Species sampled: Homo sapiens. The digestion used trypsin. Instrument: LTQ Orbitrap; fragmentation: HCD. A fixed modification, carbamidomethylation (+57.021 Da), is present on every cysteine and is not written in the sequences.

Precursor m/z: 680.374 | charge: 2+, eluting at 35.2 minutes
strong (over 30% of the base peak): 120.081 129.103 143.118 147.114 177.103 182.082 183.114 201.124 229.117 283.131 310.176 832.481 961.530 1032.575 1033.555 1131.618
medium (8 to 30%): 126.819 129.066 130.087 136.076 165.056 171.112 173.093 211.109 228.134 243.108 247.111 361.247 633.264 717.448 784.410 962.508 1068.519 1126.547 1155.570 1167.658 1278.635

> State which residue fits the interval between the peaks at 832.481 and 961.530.
A gap of 129.049 fits glutamate (E), residue mass 129.043.

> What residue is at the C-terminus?
Lysine, K.

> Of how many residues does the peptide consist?
13 residues long.

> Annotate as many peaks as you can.
- y1, 147.114
- y3, 361.247
- y7, 717.448
- y8, 832.481
- y9, 961.530
- y10, 1032.575
- y11, 1131.618
- b2, 229.117
- y1-H2O, 129.103
- y1-NH3, 130.087
- b2-H2O, 211.109
- b3-H2O, 310.176
- a2, 201.124
- int VA-CO, 143.118
- int VA, 171.112

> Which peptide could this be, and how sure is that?
EVVAEDGTVVTIK (almost certain, 99%)

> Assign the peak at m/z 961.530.
The peak at m/z 961.530 belongs to y9, i.e. the last 9 residues (EDGTVVTIK), charge 1+.